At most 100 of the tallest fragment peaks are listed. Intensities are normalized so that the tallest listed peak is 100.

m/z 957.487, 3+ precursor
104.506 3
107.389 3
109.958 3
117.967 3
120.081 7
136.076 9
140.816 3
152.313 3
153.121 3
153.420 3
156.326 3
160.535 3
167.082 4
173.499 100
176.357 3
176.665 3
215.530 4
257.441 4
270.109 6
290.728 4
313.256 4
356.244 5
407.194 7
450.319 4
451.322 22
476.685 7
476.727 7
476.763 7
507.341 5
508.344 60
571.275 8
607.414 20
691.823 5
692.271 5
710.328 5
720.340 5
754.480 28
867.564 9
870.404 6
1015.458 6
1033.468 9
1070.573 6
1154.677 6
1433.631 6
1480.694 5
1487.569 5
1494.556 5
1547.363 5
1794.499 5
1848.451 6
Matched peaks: 451.32 y1 +K[TMTpro], 508.34 y2 +G, 607.41 y3 +V, 754.48 y4 +F, 867.56 y5 +I, 1154.68 y8 +GTE, 870.40 b9, 1033.47 b10 +Y, 1433.63 b14, 1015.46 b10-H2O, 407.19 int PPPD, 571.28 int PSVGTE, 120.08 imm. F, 136.08 imm. Y
Sequence: YGGPPPDSVYSGQQPSVGTEIFVGK[TMTpro]
Assignment confidence: probable, 90%
Molecular formula: C124[13C]7H197N29[15N]2O41 | Explained intensity: 44% | Cleavages seen: 9 of 24 | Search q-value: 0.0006 | Source protein: Heterogeneous nuclear ribonucleoprotein Q (Syncrip, Q7TMK9) | Taxon: Mus musculus | Order not shown by the fragments: Y1-V9, S11-Q14, P15-V17, G18-E20

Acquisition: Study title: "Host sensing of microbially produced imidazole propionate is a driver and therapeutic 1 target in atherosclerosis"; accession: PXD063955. The sample is from Mus musculus. The digesting enzyme was trypsin. The fragmentation method was HCD, and the measurements were made on Orbitrap Fusion.